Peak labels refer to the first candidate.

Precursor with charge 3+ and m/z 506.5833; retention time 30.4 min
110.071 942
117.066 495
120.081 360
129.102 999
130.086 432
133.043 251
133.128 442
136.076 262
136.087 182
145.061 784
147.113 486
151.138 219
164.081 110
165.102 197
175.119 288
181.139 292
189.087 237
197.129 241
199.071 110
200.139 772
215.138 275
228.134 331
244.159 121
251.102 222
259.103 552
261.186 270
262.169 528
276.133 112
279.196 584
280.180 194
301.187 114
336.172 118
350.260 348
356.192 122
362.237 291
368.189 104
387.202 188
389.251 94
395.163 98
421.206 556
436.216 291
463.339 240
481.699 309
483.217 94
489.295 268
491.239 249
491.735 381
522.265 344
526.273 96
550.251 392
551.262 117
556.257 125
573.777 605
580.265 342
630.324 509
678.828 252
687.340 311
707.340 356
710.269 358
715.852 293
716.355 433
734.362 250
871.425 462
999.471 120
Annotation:
mz,ion
147.113,y1
362.237,y3
734.362,y6
871.425,y7
436.216,y7++
999.471,y8
573.777,y9++
630.324,y10++
687.340,y11++
715.852,y12++
145.061,b2
259.103,b3
129.102,y1-H2O
130.086,y1-NH3
716.355,y6-H2O
491.239,y8-H2O++
491.735,y8-NH3++
678.828,y11-NH3++
707.340,y12-NH3++
117.066,a2
200.139,NL-CO internal
228.134,NL internal
276.133,FQ internal
395.163,HQE internal
526.273,LFQH internal
110.071,H immonium
120.081,F immonium
Peptide candidates:
1. SGNLFQHQEDSKK	very high
Formula: C64H100N20O23; Calculated monoisotopic mass: 1516.7270 Da; Error: +0.7 ppm; Share of listed intensity explained: 55%; Source protein: Protein Niban 2 (NIBAN2, Q96TA1); Residues: 72-84; Species: Homo sapiens; Measured neutral mass: 1516.728 Da; Residues the ladder does not order: Q8-D10, S11-K12

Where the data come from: This one is from Homo sapiens. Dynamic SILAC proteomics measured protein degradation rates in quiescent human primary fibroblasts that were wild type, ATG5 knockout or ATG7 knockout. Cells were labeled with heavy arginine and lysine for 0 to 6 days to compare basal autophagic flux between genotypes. MS/MS fragmentation: HCD.